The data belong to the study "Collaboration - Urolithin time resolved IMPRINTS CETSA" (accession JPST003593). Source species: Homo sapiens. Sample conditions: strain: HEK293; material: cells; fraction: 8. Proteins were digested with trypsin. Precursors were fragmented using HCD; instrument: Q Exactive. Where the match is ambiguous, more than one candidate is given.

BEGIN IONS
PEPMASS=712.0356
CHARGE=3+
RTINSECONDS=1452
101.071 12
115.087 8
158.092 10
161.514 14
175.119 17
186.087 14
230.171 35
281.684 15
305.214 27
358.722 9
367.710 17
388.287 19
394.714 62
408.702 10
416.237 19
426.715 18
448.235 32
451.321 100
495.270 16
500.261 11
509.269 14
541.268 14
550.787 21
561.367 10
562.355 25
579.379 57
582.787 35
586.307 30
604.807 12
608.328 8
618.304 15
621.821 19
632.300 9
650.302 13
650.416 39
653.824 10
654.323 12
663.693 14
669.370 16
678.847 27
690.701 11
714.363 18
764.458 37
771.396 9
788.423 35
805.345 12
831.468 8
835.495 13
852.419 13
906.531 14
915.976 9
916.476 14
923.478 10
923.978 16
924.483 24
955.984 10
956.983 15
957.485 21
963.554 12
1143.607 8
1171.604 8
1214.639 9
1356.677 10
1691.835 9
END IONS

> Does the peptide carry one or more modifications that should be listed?
Reportable modification: yes; a TMTpro tag on the N-terminus, oxidation on M3, oxidation on M7 and a TMTpro tag on K13.

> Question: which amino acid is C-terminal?
Lysine, written K.

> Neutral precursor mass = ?
Neutral mass = 3 × (m/z − 1.00728) = 2133.085 Da.

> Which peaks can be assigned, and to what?
451.321 [y1]; 579.379 [y2]; 650.416 [y3]; 764.458 [y4]; 788.423 [b4-CH4SO]; 305.214 [intact tag]; 426.715 [b4++]; 916.476 [b5-CH4SO]; 906.531 [y6]; 541.268 [b6++]; 852.419 [b4]; 650.302 [b8++]; 835.495 [y5]; 101.071 [imm Q]; 690.701 [precursor-CH4SO+++]; 561.367 [y2-H2O]

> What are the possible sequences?
[+304.2071]-REM[+15.9949]DQTM[+15.9949]AANAQK[+304.2071] (near certain)

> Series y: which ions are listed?
y1, y2, y3, y4, y5 and y6.